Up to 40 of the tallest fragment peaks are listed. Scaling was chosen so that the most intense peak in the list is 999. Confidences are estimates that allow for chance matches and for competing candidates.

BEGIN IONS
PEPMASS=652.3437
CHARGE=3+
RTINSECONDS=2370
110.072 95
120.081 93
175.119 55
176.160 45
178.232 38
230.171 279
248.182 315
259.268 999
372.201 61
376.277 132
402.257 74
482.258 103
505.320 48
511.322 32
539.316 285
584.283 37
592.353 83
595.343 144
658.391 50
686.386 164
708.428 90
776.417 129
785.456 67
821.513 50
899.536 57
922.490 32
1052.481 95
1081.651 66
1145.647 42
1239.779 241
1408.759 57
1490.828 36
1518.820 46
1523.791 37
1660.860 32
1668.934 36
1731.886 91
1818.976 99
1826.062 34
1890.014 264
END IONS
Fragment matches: 110.07 -> Imm-H; 120.08 -> Imm-F; 230.17 -> tag ion; 376.28 -> y1; 402.26 -> b2; 505.32 -> y2; 511.32 -> a3; 539.32 -> b3; 592.35 -> y3; 658.39 -> a4; 686.39 -> b4; 776.42 -> y4-18; 785.46 -> b5; 922.49 -> y6
Peptide call: [TMT6plex]-TAHFVM[Oxidation]TGAW[Oxidation]SEK[TMT6plex]
Confidence: moderate

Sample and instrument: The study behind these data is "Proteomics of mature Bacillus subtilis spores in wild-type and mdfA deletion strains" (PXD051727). Source species: Bacillus subtilis PY79. Protein cleavage by trypsin. Spectra were acquired on Orbitrap Fusion.